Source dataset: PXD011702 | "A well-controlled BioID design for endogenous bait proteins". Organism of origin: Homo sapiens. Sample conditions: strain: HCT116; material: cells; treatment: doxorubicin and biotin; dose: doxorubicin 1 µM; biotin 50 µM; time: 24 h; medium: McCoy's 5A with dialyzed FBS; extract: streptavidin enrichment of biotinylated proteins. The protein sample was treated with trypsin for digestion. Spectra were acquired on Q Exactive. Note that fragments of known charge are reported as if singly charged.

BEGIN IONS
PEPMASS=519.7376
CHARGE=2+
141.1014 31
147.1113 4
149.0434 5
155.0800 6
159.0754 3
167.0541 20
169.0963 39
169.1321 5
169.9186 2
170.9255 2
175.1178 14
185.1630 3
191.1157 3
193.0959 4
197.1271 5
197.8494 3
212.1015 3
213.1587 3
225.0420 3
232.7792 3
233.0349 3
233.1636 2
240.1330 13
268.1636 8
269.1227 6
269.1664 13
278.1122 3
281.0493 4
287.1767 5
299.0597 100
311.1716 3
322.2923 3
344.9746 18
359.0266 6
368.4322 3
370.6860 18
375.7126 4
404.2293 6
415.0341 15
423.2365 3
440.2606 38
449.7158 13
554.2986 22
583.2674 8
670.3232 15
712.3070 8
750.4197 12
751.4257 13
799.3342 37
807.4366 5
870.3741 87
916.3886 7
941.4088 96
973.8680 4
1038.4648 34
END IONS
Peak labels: 141.1014 a2, 159.0754 int(AS), 169.0963 b2, 175.1178 y1, 240.1330 b3, 278.1122 int(NY), 583.2674 y4, 712.3070 y5, 799.3342 y6, 870.3741 y7, 941.4088 y8, 1038.4648 p
Putative peptide: PAASENYMR - 99%
PTMs: none | Intensity explained: 47% | Bond coverage: 6 of 8 | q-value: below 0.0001 | From protein: General transcription factor IIF subunit 2 (GTF2F2, P13984) | Protein positions: 118-126 | Species: Homo sapiens | Measured neutral mass: 1037.461 Da | Order not fixed by the main ion series: N6-M8